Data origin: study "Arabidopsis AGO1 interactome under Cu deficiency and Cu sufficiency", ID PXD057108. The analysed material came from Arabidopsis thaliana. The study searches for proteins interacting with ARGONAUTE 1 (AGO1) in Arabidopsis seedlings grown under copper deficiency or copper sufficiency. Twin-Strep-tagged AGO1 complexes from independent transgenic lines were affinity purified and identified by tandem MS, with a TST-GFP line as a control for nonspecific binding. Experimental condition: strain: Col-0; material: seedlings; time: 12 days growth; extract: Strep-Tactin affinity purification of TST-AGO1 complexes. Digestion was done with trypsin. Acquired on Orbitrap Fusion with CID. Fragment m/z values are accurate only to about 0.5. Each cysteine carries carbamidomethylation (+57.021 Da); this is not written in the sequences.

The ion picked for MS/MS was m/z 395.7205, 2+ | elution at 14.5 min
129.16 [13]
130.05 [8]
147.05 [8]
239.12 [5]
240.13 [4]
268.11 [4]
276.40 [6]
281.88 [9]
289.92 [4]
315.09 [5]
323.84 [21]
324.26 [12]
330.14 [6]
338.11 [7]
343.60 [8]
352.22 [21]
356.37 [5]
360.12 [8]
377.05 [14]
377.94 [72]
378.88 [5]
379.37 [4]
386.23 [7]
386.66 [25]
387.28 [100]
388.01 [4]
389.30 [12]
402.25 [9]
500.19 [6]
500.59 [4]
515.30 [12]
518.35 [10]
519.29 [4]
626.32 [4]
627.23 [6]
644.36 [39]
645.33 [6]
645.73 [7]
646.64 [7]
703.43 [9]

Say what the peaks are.
147.05  y1 +K
389.30  y3 +IE
518.35  y4 +E
323.84  y5^2 +K
703.43  y6 +G
352.22  y6^2
402.25  b4
515.30  b5 +I
644.36  b6 +E
129.16  y1-18
626.32  b6-18
386.66  precursor-18^2
519.29  y4 iso1
645.33  b6 iso1

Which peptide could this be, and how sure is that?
{"SGKEIEK": 0.99}

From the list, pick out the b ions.
b4, b5 and b6.